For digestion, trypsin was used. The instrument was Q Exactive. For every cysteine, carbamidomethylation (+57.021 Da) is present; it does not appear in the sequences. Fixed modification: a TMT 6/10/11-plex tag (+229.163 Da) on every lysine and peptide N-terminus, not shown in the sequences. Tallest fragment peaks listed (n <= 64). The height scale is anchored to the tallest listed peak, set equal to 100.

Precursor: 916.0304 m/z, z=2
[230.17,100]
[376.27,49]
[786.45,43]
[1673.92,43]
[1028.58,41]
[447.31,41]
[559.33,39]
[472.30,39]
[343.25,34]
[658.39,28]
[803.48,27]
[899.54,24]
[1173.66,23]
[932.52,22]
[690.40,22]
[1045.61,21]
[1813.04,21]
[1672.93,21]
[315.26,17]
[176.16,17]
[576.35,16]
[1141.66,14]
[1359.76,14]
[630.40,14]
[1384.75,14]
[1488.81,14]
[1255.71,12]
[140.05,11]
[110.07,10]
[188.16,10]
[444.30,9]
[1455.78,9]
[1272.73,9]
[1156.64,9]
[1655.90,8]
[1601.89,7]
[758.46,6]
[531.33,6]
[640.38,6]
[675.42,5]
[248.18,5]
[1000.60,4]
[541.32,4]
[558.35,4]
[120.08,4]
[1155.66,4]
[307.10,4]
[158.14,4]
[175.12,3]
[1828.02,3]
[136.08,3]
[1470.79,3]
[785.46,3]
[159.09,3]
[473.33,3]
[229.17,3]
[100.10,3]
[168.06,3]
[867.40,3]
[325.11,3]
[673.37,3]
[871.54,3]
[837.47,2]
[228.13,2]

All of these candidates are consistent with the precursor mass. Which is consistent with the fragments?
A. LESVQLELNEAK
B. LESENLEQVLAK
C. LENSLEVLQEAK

A - LESVQLELNEAK. Matched b and y ions stand at 22 for A, 10 for B and 13 for C.

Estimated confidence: 0.99
Peaks accounted for: 228.13 -> VQ internal, 230.17 -> tag ion, 315.26 -> a1, 343.25 -> b1, 376.27 -> y1, 444.30 -> a2, 447.31 -> y2, 472.30 -> b2, 531.33 -> a3, 541.32 -> b3-H2O, 558.35 -> y3-H2O, 559.33 -> b3, 576.35 -> y3, 630.40 -> a4, 640.38 -> b4-H2O, 658.39 -> b4, 673.37 -> y4-NH3, 690.40 -> y4, 758.46 -> a5, 785.46 -> y5-H2O, 786.45 -> b5, 803.48 -> y5, 871.54 -> a6, 899.54 -> b6, 932.52 -> y6, 1028.58 -> b7, 1045.61 -> y7, 1141.66 -> b8, 1155.66 -> y8-H2O, 1156.64 -> y8-NH3, 1173.66 -> y8, 1255.71 -> b9, 1272.73 -> y9, 1359.76 -> y10, 1384.75 -> b10, 1455.78 -> b11, 1470.79 -> y11-H2O, 1488.81 -> y11